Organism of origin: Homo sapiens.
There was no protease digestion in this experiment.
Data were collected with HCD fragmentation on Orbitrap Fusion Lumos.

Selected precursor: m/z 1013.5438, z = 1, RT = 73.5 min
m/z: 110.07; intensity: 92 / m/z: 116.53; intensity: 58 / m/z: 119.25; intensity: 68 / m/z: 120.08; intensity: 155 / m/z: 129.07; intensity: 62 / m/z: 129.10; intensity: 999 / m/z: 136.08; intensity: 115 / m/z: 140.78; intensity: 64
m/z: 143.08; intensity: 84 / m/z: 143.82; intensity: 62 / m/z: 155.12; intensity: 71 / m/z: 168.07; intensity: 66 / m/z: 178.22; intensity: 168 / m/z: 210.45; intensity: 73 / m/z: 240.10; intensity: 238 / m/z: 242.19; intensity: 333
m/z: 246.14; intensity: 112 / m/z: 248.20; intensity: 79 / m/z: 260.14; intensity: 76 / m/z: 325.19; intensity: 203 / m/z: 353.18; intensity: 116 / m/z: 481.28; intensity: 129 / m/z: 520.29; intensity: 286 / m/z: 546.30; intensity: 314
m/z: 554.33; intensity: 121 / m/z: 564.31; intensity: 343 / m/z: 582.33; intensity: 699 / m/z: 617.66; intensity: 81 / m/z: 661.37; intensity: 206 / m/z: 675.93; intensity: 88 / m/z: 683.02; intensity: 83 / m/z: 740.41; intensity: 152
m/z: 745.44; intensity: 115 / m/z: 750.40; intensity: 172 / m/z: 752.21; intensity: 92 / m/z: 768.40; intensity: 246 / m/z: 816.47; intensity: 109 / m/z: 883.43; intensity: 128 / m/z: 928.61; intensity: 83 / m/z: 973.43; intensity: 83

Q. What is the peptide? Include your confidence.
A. (pyro)-QQIKTWNI (99%)

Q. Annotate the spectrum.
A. {"240.10": "b2", "246.14": "y2", "325.19": "a3", "353.18": "b3", "481.28": "b4", "554.33": "a5", "564.31": "b5-H2O", "582.33": "b5", "661.37": "y5", "740.41": "a6", "750.40": "b6-H2O", "768.40": "b6"}

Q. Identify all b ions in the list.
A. b2, b3, b4, b5 and b6.

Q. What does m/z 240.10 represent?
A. m/z 240.10: b2, the first 2 residues (QQ), charge 1+.

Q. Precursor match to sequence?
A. The error is +2.3 ppm, given a calculated m/z of 1013.5415.

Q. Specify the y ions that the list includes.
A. y2 and y5.